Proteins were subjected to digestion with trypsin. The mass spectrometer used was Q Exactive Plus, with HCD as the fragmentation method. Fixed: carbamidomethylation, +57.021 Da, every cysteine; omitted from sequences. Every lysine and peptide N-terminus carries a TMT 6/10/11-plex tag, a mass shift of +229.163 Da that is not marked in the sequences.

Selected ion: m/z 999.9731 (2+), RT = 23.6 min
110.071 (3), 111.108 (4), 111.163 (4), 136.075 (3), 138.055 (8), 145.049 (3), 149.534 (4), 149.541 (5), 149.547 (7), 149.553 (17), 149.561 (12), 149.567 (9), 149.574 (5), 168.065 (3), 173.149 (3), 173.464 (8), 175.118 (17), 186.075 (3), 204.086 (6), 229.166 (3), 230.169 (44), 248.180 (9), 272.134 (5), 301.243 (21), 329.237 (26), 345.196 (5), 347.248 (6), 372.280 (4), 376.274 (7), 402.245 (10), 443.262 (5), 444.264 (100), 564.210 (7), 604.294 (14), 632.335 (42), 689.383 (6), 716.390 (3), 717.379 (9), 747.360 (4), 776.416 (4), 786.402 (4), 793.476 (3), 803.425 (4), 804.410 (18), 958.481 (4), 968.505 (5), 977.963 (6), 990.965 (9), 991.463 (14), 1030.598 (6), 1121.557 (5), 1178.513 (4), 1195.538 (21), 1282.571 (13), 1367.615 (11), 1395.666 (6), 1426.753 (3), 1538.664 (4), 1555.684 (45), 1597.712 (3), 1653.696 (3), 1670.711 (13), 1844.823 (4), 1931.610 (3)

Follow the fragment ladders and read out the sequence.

Neutral precursor mass: 1997.932 Da, from m/z 999.9731 at charge 2+.

y-ion ladder, read starting at the C-terminus, from H2O plus a proton (19.018):
y1 175.118: +156.100 = R
y3 402.245: +227.127 = a mass that would fit A + R, or L/I + N, or Q + V
y5 632.335: +230.090 = a mass that would fit E + T, or M + V
y6 747.360: +115.025 = D
y 1195.538: +448.178 = a gap of unknown composition
y 1282.571: +87.033 = S
y 1395.666: +113.095 = L/I
y 1555.684: +160.018 = C(+57.02)
y 1670.711: +115.027 = perhaps D
Last y ion to whole peptide (MH+): 328.23 = V with the terminal +229.16

b series, reading in from the N-terminus, initial value a proton (1.007):
b1 329.237: +328.230 = V with the terminal +229.16
b2 444.264: +115.027 = perhaps D
b3 604.294: +160.030 = C(+57.02)
b4 717.379: +113.085 = L/I
b5 804.410: +87.031 = S
b7 958.481: +154.071 = a mass that would fit G + P
b8 1121.557: +163.076 = Y
b10 1367.615: +246.058 = a mass that would fit D + M
b12 1597.712: +230.097 = a mass that would fit E + T, or M + V
Remaining mass between the last b ion and MH+ - H2O: 383.22 = a gap of unknown composition

Given the precursor mass, the b ion at 1121.557 and the y ion at 747.360 break bonds that are 131.03 apart: M

Sequence with mass gaps: V<gap 115.027>CLS<gap 154.071>YMD<gap 230.097><gap 227.127>R. L is written for L/I.

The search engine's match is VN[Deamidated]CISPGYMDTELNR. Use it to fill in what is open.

115.027: N[Deamidated], 115.027 by calculation
154.071: PG, 154.074 by calculation
230.097: TE, 230.090 by calculation
227.127: LN, 227.127 by calculation
Whole peptide: calculated 1997.939 Da, measured 1997.932.

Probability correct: 99%
Peak assignments: y1 at 175.118 | y3 at 402.245 | y5 at 632.335 | y6 at 747.360 | y10 at 1195.538 | y11 at 1282.571 | y12 at 1395.666 | y13 at 1555.684 | y14 at 1670.711 | b1 at 329.237 | b2 at 444.264 | b3 at 604.294 | b4 at 717.379 | b5 at 804.410 | b7 at 958.481 | b8 at 1121.557 | b10 at 1367.615 | b12 at 1597.712 | y2-NH3 at 272.134 | y10-NH3 at 1178.513 | y13-NH3 at 1538.664 | y14-NH3 at 1653.696 | b5-H2O at 786.402 | a1 at 301.243 | a4 at 689.383 | a5 at 776.416 | parent-H2O(2+) at 990.965 | parent-NH3(2+) at 991.463 | PGYMD internal at 564.210 | immonium Y at 136.075 | whole tag at 230.169